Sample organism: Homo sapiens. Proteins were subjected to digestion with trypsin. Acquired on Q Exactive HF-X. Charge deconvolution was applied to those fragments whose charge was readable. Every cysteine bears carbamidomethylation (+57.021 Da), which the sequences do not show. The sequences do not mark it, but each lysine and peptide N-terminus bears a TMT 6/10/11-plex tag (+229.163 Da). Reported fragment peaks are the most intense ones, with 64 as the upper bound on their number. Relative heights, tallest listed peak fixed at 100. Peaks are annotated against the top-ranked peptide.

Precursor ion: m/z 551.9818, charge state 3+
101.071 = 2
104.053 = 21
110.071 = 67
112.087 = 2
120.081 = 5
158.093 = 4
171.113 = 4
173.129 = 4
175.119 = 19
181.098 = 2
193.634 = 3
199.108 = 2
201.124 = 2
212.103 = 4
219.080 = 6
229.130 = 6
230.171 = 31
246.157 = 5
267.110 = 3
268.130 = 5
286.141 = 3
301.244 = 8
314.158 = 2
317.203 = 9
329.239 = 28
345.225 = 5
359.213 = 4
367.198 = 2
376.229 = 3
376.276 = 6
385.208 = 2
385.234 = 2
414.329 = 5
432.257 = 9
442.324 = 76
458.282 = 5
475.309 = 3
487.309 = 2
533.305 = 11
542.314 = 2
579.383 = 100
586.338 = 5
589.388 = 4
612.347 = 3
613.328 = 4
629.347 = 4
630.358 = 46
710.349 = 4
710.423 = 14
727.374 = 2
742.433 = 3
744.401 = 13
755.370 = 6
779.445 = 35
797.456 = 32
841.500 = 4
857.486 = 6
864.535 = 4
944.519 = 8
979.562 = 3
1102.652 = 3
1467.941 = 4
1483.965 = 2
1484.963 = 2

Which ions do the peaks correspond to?
immonium M	104.053
immonium H	110.071
immonium R-17	112.087
y1-17	158.093
internal VA	171.113
internal SL-28	173.129
y1	175.119
internal PT-18	181.098
internal PT	199.108
internal SL	201.124
internal NP	212.103
internal MS	219.080
y2-17	229.130
cleaved tag	230.171
y2	246.157
internal PTS-18	268.130
internal PTS	286.141
a1	301.244
b1	329.239
y3	345.225
internal PTSV	385.208
a2	414.329
y4	432.257
b2	442.324
y5	533.305
b3	579.383
y6-18	612.347
y6-17	613.328
y6	630.358
b4	710.423
y7-17	727.374
y7	744.401
b5-18	779.445
b5	797.456
y8	857.486
y9	944.519

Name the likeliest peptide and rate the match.
1. VLHMSLNPTSVAR [0.99]

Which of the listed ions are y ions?
y1, y2, y3, y4, y5, y6, y7, y8 and y9.

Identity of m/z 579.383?
It is b3 at m/z 579.383: the first 3 residues (VLH), charge 1+.

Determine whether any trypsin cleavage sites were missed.
Zero missed sites.

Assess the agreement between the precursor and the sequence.
Theory gives m/z 551.9818; the error is then 0.0 ppm.